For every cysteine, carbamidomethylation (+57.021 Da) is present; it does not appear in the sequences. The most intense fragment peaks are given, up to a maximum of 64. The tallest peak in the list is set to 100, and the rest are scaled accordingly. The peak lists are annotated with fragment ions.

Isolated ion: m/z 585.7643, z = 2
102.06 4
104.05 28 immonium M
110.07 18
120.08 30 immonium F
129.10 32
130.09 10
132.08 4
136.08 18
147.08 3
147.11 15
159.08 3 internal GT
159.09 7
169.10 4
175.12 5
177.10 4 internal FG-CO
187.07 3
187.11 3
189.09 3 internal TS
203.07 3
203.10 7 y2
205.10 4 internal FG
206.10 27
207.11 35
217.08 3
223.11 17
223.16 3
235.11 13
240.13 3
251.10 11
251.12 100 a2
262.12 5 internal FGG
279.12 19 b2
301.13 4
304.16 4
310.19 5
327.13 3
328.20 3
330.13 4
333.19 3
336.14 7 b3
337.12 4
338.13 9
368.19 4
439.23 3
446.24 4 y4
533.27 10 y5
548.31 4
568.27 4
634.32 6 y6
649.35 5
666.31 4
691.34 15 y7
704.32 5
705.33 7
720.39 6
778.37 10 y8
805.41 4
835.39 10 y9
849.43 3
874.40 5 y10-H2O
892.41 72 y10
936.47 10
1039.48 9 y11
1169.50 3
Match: MFGGSGTSSRPS [firm]
Chemical formula: C47H75N15O18S
Calculated monoisotopic mass: 1169.5135 Da
Precursor error: +0.4 ppm
Protein match: Vimentin (Vim, P20152)
Specificity: one end was not made by the enzyme
Order taken from the database: S9-R10, P11-S12

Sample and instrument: Species of origin: Mus musculus. Proteolytic enzyme: trypsin. Acquired on Q Exactive HF. Processing: isotope clusters collapsed and converted to charge 1; other peaks left as measured.